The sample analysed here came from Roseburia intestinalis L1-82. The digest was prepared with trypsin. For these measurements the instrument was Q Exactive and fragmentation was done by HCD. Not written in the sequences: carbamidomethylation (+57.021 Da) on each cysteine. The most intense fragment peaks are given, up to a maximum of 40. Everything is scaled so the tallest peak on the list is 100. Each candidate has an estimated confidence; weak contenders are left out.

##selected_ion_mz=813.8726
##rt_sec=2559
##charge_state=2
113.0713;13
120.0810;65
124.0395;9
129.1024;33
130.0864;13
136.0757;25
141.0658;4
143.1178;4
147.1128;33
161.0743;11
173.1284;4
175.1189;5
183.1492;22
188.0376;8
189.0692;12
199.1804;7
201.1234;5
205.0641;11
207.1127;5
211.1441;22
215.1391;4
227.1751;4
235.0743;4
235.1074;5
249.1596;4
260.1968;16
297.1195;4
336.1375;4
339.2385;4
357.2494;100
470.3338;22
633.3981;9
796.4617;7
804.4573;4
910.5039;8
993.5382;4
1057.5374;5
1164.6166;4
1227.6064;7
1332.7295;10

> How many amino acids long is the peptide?
Length: 13 residues.

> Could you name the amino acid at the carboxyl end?
Lysine [K].

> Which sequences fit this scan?
GMFSM[Oxidation]M[Oxidation]NYYLPLK - 90%; or GM[Oxidation]FSMM[Oxidation]NYYLPLK - 5%
Too few site-determining ions to place the modification firmly.

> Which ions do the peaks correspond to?
- 120.0810: F immonium
- 129.1024: y1-H2O
- 130.0864: y1-NH3
- 136.0757: Y immonium
- 147.1128: y1
- 161.0743: a2
- 183.1492: internal LP-CO
- 189.0692: b2
- 207.1127: internal FS-CO
- 211.1441: internal LP
- 235.0743: internal SM[Oxidation]
- 235.1074: internal FS
- 260.1968: y2
- 336.1375: b3
- 339.2385: y3-H2O
- 357.2494: y3
- 470.3338: y4
- 633.3981: y5
- 796.4617: y6
- 910.5039: y7
- 993.5382: y8-CH4SO
- 1057.5374: y8
- 1227.6064: y10-CH4SO

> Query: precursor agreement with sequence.
The deviation from the calculated m/z of 813.8719 is +0.9 ppm.